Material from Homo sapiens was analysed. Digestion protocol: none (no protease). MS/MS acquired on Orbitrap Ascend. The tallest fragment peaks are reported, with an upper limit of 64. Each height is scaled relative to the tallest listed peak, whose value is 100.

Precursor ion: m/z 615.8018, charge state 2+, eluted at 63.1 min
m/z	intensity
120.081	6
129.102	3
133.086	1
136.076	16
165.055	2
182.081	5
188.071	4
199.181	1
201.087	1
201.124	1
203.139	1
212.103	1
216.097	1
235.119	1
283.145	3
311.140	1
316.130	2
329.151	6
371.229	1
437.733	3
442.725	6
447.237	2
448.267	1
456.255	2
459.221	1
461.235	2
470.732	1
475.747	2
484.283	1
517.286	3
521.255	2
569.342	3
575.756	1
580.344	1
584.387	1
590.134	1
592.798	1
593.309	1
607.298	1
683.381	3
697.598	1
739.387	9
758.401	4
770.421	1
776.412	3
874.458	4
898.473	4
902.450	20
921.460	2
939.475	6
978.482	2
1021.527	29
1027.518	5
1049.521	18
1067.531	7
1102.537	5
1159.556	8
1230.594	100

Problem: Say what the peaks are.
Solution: 182.08 is y1 +Y, 329.15 is y2 +F, 776.41 is y5 +RKY, 939.48 is y6 +Y, 1102.54 is y7 +Y, 1159.56 is y8 +G, 739.39 is b6, 902.45 is b7 +Y, 1049.52 is b8 +F, 311.14 is y2-H2O, 442.73 is b7-H2O 2+, 874.46 is a7, 1021.53 is a8, 1230.59 is parent, 448.27 is YRK internal, 120.08 is Imm-F, 136.08 is Imm-Y

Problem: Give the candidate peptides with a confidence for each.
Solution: AGYYRKYFY (confident, 99%)

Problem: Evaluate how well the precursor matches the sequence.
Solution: The theoretical m/z is 615.8007, which gives an error of +1.7 ppm.